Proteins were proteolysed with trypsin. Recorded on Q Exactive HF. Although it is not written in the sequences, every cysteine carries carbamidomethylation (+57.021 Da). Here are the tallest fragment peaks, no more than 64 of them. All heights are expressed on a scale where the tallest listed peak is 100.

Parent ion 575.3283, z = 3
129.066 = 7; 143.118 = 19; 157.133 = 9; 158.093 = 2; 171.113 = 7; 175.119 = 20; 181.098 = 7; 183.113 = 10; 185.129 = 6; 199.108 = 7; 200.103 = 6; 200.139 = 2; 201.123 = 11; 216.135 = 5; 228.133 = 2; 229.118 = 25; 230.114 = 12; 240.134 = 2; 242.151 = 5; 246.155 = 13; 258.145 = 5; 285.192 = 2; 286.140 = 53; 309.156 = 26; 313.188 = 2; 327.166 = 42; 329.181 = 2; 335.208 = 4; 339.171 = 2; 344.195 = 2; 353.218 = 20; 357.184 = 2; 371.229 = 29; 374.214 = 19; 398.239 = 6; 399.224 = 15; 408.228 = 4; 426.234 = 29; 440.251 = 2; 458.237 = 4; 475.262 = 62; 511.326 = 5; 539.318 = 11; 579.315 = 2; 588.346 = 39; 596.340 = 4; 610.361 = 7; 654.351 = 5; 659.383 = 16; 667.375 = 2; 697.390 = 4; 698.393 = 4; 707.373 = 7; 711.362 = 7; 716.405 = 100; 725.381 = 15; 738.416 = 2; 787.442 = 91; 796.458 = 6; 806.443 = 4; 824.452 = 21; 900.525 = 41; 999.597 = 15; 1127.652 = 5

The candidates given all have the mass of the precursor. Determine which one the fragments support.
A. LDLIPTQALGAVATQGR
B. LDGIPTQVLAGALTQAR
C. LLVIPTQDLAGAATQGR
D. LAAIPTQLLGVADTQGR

B (LDGIPTQVLAGALTQAR).

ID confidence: firm
Explained peaks:
129.066	internal AG
143.118	internal GI-CO
157.133	internal LA-CO
158.093	y(1)-NH3
171.113	internal GI
175.119	y(1)
181.098	internal PT-H2O
185.129	internal LA
199.108	internal PT
200.103	internal QA
200.139	internal QV-CO
201.123	a(2)
228.133	internal QV
229.118	b(2)
230.114	internal TQ
242.151	internal LAG
246.155	y(2)
258.145	a(3)
286.140	b(3)
309.156	internal PTQ-H2O
313.188	internal LAGA
327.166	internal PTQ
329.181	internal TQV
357.184	y(3)-NH3
371.229	a(4)
374.214	y(3)
399.224	b(4)
426.234	internal PTQV
440.251	internal IPTQ
458.237	y(4)-NH3
475.262	y(4)
539.318	internal PTQVL
579.315	b(6)-H2O
588.346	y(5)
659.383	y(6)
697.390	a(7)
698.393	y(7)-H2O
707.373	b(7)-H2O
716.405	y(7)
725.381	b(7)
787.442	y(8)
796.458	a(8)
806.443	b(8)-H2O
824.452	b(8)
900.525	y(9)
999.597	y(10)
1127.652	y(11)